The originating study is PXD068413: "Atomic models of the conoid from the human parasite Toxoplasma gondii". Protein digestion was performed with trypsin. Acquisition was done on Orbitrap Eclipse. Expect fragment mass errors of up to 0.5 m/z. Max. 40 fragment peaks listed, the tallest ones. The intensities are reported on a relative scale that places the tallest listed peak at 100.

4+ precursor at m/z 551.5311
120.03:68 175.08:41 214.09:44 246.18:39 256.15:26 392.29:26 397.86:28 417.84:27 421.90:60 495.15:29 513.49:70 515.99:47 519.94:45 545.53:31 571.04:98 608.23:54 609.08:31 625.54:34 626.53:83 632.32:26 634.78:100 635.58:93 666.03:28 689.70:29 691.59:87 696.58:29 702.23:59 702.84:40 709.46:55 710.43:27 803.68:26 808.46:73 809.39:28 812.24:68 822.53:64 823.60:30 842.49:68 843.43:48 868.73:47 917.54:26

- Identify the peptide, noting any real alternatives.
  * VC(cam)AHIGALLQDLEDRHEAR: almost certain

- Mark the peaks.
  - y1, 175.08
- y2, 246.18
- y6 2+, 392.29
- y10-H2O 3+, 417.84
- y4-NH3, 495.15
- y8 2+, 513.49
- y9 2+, 571.04
- y10 2+, 634.78
- y11 2+, 691.59
- y18 3+ or b13-H2O 2+, 702.23
- b7, 709.46
- b7 13C, 710.43
- y14 2+, 812.24
- b8, 822.53
- b8 13C, 823.60
- y15 2+, 868.73
- b9-H2O, 917.54

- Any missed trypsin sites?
  1 missed: after R15.